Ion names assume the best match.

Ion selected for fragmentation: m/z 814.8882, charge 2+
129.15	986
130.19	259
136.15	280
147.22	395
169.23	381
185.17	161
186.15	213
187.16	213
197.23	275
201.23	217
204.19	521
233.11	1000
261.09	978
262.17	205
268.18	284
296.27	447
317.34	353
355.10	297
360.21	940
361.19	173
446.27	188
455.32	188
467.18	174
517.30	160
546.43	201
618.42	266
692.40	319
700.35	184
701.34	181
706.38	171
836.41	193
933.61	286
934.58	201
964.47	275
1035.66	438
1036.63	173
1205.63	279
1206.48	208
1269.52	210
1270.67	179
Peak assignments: a2 at 233.11; y1-H2O at 129.15; b2 at 261.09; b3 at 360.21; y2 at 204.19; y11 at 1035.66; y1 at 147.22; y3 at 317.34; y10 at 964.47; y6 at 618.42; y2-NH3 at 187.16; y2-H2O at 186.15; y13 at 1269.52; y8 at 836.41; y4 at 446.27; y13 M+1 at 1270.67; b3 M+1 at 361.19; y11 M+1 at 1036.63; y5 at 517.30
Candidate: M[Oxidation]LVSM[Oxidation]AGAMSTAEIGK (99%)
Calculated mass: 1627.7620 Da; Share of listed intensity explained: 60%; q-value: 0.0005; Measured neutral mass: 1627.762 Da

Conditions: This one is from Flavobacterium sp. 316. Conditions of this sample: strain: DSM2064 (UW101); treatment: phosphate replete; dose: 1.4 mM KH2PO4; medium: Minimal A medium with glucose. Cleaved with trypsin. Acquisition was done on Orbitrap Fusion ETD. Fragment masses are of low resolution, good to about 0.5 m/z.